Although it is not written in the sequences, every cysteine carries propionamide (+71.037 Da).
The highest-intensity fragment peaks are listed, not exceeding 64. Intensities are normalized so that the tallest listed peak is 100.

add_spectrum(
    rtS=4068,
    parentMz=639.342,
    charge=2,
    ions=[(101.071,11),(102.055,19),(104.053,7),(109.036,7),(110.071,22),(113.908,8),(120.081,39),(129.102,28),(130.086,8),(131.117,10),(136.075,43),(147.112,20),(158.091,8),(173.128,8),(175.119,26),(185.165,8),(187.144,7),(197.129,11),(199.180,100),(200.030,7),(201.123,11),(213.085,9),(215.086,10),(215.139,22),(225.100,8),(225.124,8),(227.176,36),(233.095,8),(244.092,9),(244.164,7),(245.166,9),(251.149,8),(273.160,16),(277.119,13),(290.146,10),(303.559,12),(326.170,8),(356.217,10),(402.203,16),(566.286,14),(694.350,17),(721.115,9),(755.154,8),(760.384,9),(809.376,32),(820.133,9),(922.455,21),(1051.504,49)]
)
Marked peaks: 175.119 [y1 +R], 290.146 [y2 +D], 566.286 [y4 +YL], 694.350 [y5 +Q], 809.376 [y6 +D], 922.455 [y7 +L], 1051.504 [y8 +E], 227.176 [b2 +II], 356.217 [b3 +E], 158.091 [y1-NH3], 199.180 [a2], 244.092 [internal DQ], 101.071 [Q immonium], 102.055 [E immonium], 136.075 [Y immonium]
Suggested sequence: IIELDQYLDR (secure)
Mods: none | Matched intensity: 51% | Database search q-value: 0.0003 | Protein: Ectonucleotide pyrophosphatase/phosphodiesterase family member 5 (ENPP5, F1N5W4) | Position in protein: 249-258 | Taxon: Bos taurus | Stretches of unproven order: Y7-L8

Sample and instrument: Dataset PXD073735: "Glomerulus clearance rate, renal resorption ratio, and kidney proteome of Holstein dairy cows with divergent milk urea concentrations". The sample is from Bos taurus. Experimental condition: strain: German Holstein; material: kidney cortex and medulla; medium: total mixed ration, 15% crude protein. The digestion used trypsin. The spectra were recorded on Q Exactive HF.